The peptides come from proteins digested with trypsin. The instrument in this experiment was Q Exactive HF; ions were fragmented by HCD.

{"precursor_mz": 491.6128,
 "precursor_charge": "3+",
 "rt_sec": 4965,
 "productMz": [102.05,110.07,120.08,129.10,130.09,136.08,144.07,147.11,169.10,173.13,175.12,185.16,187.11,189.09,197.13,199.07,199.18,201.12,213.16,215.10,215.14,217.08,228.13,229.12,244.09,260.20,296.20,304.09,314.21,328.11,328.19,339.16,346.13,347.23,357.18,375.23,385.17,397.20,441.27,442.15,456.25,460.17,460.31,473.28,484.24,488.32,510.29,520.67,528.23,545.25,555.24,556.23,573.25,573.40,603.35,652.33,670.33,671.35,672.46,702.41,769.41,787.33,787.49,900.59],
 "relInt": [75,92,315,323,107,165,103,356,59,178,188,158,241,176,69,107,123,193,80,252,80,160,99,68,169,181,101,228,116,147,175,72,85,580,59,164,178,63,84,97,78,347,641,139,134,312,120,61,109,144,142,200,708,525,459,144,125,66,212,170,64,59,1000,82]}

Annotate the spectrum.
102.05 is immonium E, 129.10 is y1-18, 130.09 is y1-17, 147.11 is y1, 173.13 is IS-28 internal, 185.16 is VL-28 internal, 187.11 is DV-28 internal, 189.09 is a2, 199.07 is b2-18, 201.12 is IS internal, 213.16 is VL internal, 215.10 is DV internal, 217.08 is b2, 228.13 is NL internal, 229.12 is ID internal, 244.09 is EN internal, 260.20 is y2, 296.20 is LIS-18 internal, 314.21 is LIS internal, 328.11 is b3-18, 328.19 is IDV internal, 346.13 is b3, 347.23 is y3, 357.18 is ENL internal, 441.27 is LIDV internal, 442.15 is b4-18, 460.17 is b4, 460.31 is y4, 545.25 is a5, 555.24 is b5-18, 556.23 is b5-17, 573.25 is b5, 573.40 is y5, 672.46 is y6, 787.49 is y7

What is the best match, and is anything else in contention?
  DTENLIDVLISLK: 99%

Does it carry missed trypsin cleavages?
Zero.